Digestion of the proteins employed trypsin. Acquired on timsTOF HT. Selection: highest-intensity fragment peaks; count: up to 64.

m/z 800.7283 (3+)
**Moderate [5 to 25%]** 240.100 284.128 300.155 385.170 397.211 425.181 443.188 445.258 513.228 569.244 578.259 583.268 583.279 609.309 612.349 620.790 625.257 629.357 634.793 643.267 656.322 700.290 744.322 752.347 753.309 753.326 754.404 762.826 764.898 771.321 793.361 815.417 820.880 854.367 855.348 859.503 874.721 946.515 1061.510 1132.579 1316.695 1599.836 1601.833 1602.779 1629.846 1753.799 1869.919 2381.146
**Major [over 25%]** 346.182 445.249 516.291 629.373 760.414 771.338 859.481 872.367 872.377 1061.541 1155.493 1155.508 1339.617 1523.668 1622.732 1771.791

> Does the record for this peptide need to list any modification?
None to report.

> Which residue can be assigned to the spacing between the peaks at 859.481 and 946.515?
The difference is 87.034, which corresponds to serine (S), residue mass 87.032.

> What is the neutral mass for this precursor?
First m/z − 1.00728, then × 3: 2399.163 Da.

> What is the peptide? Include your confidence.
* EQGQAEGATPDALADSVMLAVGNR (confidence 99%)

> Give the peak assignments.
[(346.182, "y3 +GNR"), (445.249, "y4 +V"), (516.291, "y5 +A"), (629.373, "y6 +L"), (760.414, "y7 +M"), (859.481, "y8 +V"), (946.515, "y9 +S"), (1061.541, "y10 +D"), (1132.579, "y11 +A"), (1316.695, "y13 +AL"), (764.898, "y15^2 +PD"), (815.417, "y16^2 +T"), (443.188, "b4"), (643.267, "b6 +AE"), (700.290, "b7 +G"), (771.321, "b8 +A"), (872.377, "b9 +T"), (1155.493, "b12 +PDA"), (1339.617, "b14 +LA"), (1771.791, "b18"), (612.349, "y6-17"), (1869.919, "y19-17"), (240.100, "b2-18"), (425.181, "b4-18"), (625.257, "b6-18"), (753.309, "b8-18"), (854.367, "b9-18"), (855.348, "b9-17"), (1523.668, "b16-18"), (1622.732, "b17-18"), (300.155, "internal-DAL"), (385.170, "internal-ATPD"), (397.211, "internal-PDAL"), (583.268, "internal-PDALAD")]

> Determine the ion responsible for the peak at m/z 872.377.
The ion b9 gives the peak at m/z 872.377; it corresponds to the first 9 residues (EQGQAEGAT), charge 1+.

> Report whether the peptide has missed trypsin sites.
None were missed.

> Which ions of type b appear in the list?
b4, b6, b7, b8, b9, b12, b14 and b18.